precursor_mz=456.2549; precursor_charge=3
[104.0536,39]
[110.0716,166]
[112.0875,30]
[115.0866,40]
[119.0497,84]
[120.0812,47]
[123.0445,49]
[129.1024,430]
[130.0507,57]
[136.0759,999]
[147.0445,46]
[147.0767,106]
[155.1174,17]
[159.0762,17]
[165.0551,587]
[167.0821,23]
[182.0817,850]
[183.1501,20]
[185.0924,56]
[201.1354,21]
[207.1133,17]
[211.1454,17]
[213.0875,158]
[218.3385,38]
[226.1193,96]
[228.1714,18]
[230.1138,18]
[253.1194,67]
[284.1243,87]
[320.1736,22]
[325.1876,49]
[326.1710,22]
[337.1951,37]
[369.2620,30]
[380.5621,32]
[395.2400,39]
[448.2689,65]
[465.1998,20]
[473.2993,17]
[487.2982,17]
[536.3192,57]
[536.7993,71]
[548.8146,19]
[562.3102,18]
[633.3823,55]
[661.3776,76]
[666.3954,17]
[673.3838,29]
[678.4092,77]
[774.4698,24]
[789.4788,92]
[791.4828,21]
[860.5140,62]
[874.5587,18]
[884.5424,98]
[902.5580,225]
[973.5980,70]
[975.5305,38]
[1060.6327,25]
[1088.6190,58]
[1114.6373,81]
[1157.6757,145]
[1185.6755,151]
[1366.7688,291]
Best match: RYKNVKLPDAY
Estimated confidence: very strong
Elemental formula: C63H99N17O17
Theoretical neutral mass: 1365.7405 Da
Explained intensity: 54%
Protein: Glucose-6-phosphate 1-dehydrogenase (G6PD, P11413)
Location: 427-437
Matched peaks:
imm(R-NH3) 112.0875
imm(Y) 136.0759
y1 182.0817
internal LP-CO 183.1501
internal PD-CO 185.0924
internal LP 211.1454
internal PD 213.0875
internal VK 228.1714
y2 253.1194
internal PDA 284.1243
b2 320.1736
internal LPD 326.1710
b6(2+) 395.2400
b3 448.2689
y4 465.1998
b9-H2O(2+) 548.8146
b4 562.3102
a5 633.3823
b5 661.3776
b6 789.4788
a7 874.5587
b7-H2O 884.5424
b7 902.5580
b9 1114.6373
a10 1157.6757
b10 1185.6755

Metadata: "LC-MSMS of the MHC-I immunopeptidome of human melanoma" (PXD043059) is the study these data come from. Sample from Homo sapiens. Prep note: protease digestion skipped. The experiment used orbitrap as its mass spectrometer.